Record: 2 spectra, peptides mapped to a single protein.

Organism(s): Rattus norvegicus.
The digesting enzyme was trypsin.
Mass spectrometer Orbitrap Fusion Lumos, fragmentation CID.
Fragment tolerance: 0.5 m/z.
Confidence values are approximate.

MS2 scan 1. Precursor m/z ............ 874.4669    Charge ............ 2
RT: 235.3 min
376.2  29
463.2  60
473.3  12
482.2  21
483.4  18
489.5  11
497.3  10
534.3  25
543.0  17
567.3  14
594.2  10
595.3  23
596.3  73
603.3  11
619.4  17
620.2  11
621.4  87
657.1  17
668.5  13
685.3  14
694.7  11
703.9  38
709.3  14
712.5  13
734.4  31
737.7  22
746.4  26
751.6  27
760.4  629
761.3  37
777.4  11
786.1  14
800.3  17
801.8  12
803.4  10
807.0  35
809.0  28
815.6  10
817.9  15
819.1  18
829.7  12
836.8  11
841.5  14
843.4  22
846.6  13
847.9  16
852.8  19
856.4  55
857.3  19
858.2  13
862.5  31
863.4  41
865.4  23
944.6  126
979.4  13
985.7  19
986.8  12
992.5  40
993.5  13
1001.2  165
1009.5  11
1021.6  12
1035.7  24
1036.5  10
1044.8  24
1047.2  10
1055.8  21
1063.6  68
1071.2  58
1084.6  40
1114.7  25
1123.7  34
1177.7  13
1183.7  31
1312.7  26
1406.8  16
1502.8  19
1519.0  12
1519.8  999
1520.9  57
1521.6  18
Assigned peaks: 734.4: b4; 863.4: b5; 865.4: precursor-H2O^2; 1035.7: a7; 1063.6: b7; 1519.8: b11; 1520.9: b11 M+1
Proposed peptide: (+229.16)-LYIDETVNDNIPL 0.99

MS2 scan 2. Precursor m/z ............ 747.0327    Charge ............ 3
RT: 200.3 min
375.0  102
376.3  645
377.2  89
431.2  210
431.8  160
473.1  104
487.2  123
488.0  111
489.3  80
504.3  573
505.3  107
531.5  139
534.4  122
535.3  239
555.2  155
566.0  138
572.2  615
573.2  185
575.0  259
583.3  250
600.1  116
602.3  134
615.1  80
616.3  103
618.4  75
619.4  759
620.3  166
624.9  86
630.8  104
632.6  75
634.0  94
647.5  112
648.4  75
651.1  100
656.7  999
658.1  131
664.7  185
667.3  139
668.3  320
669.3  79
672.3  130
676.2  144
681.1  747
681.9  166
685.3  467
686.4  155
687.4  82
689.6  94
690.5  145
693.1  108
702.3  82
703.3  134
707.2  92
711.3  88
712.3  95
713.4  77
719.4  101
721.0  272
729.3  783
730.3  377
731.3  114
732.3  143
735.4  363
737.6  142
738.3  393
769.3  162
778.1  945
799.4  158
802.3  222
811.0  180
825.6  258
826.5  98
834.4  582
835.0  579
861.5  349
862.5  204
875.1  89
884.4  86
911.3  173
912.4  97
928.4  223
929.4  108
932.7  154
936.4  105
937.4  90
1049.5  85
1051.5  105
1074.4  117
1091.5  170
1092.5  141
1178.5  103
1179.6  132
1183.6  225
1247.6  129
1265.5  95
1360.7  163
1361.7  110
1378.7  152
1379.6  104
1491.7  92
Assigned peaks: 376.3: y1; 377.2: y1 M+1; 431.2: y5^2; 473.1: b4; 504.3: y2; 505.3: y2 M+1; 531.5: y7^2; 555.2: b5-NH3; 572.2: b5; 573.2: b5 M+1; 575.0: y8^2; 602.3: y3-NH3; 619.4: y3; 620.3: y3 M+1; 656.7: y9^2; 667.3: b6-H2O; 668.3: b6-NH3; 669.3: b6-NH3 M+1; 681.1: b12-H2O^2; 685.3: b6; 686.4: b6 M+1; 721.0: y10^2; 778.1: y11^2; 799.4: b7; 811.0: b14^2; 834.4: y12^2; 861.5: y5; 862.5: y5 M+1; 884.4: y13^2; 928.4: b8; 929.4: b8 M+1; 1091.5: b9; 1092.5: b9 M+1; 1178.5: b10; 1265.5: b11; 1378.7: b12; 1379.6: b12 M+1; 1491.7: b13
Proposed peptide: DNENVINEYSSILEDQK(+229.16) 0.99

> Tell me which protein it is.
Fibrinogen beta chain (Fgb, P14480).

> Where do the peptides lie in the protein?
DNENVINEYSSILEDQK (152-168), LYIDETVNDNIPL (169-181).

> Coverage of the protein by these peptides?
The peptides cover 30 of the 479 residues, i.e. 6%.